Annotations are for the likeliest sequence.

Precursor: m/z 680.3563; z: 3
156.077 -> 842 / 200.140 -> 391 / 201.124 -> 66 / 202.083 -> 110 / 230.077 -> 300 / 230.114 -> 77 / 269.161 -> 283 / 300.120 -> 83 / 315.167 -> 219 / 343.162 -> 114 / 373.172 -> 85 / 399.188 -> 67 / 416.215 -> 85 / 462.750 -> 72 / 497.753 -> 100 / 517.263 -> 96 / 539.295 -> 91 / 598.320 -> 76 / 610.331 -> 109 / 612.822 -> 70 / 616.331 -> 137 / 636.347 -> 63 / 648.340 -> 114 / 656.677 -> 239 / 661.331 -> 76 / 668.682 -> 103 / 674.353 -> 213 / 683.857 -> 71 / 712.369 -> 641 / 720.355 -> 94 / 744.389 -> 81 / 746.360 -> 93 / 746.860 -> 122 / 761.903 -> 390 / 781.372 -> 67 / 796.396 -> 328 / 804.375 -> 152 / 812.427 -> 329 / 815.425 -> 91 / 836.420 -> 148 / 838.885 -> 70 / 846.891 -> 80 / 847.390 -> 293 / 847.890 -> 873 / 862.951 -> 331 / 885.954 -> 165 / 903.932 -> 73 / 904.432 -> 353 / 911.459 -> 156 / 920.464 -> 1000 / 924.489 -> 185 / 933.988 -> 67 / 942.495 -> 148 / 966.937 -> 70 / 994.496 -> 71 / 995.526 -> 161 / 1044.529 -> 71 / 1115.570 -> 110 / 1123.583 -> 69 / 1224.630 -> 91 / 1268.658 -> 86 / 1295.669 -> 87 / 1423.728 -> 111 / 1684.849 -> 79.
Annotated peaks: y1 at 156.077, y2 at 269.161, y5 at 539.295, y6 at 610.331, y8 at 796.396, y9 at 924.489, y9^2 at 462.750, y10 at 995.526, y11 at 1123.583, y12 at 1224.630, y12^2 at 612.822, y13 at 1295.669, y13^2 at 648.340, y14^2 at 683.857, y15 at 1423.728, y15^2 at 712.369, y16^2 at 761.903, y17^2 at 812.427, y18^2 at 862.951, y19^2 at 920.464, y20^3 at 656.677, b2 at 200.140, b3 at 315.167, b4 at 416.215, b5 at 517.263, b6 at 616.331, b8 at 744.389, b9 at 815.425, b11 at 1044.529, b12 at 1115.570, b18^2 at 836.420, b19^2 at 885.954, b20^2 at 942.495, y19-H2O^2 at 911.459, b4-NH3 at 399.188, b6-H2O at 598.320, b20-NH3^2 at 933.988, precursor-H2O^3 at 674.353, TV internal at 201.124, TQ internal at 230.114
Leading candidate: AKDTTVGAATQAKDAAGNVLH (confidence 99%)
Modified residues: none | Elemental formula: C85H143N27O31 | Monoisotopic mass: 2038.0443 Da | Precursor error: +1.3 ppm | Share of listed intensity explained: 69% | Cleavages seen: 18 of 20 | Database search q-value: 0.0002

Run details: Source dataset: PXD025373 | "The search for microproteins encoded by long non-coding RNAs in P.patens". Material from Physcomitrium patens was analysed. The sample: material: gametophore; extract: endogenous peptides. Data were acquired on peptides that had not been treated with a protease. The measurements used Q Exactive HF as the mass spectrometer and HCD for fragmentation.